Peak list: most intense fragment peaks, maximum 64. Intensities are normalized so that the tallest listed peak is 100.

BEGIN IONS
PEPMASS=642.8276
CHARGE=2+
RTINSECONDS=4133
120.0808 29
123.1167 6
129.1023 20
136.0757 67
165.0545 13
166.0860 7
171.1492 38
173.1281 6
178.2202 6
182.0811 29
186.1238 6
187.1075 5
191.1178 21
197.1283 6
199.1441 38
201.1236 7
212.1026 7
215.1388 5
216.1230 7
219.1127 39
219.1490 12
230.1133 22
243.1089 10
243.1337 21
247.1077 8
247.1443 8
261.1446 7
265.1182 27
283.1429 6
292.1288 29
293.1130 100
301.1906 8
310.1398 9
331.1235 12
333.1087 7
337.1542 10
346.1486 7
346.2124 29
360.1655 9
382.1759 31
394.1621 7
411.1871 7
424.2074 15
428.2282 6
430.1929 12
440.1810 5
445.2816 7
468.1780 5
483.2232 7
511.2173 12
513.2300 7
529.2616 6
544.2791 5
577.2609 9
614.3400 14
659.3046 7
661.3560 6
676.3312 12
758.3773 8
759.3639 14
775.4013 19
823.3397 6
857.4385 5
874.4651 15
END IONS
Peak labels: 182.0811 is y1, 310.1398 is y2, 411.1871 is y3, 199.1441 is b2, 346.2124 is b3, 445.2816 is b4, 661.3560 is b6, 775.4013 is b7, 874.4651 is b8, 292.1288 is y2-H2O, 293.1130 is y2-NH3, 394.1621 is y3-NH3, 823.3397 is y7-NH3, 758.3773 is b7-NH3, 857.4385 is b8-NH3, 171.1492 is a2, 173.1281 is int(VT-CO), 187.1075 is int(VS), 201.1236 is int(VT), 212.1026 is int(TQ-H2O), 219.1490 is int(VF-CO), 230.1133 is int(TQ), 247.1443 is int(VF), 331.1235 is int(SEN), 430.1929 is int(VSEN), 120.0808 is Imm-F, 136.0757 is Imm-Y
Suggested sequence: VVFVSENVTQY
Confidence in the match: very strong
Modified residues: none; Precursor mass error: +0.7 ppm; Backbone bonds with an ion: 8 of 10; Protein match: Nuclear receptor coactivator 2 (NCOA2, Q15596); Protein positions: 136-146; Residues the ladder does not order: S5-E6

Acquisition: Organism: Homo sapiens. Sample conditions: extract: HLA-I bound peptides (immunoprecipitation). No protease was added before measurement. MS instrument: Orbitrap Fusion Lumos | fragmentation: HCD.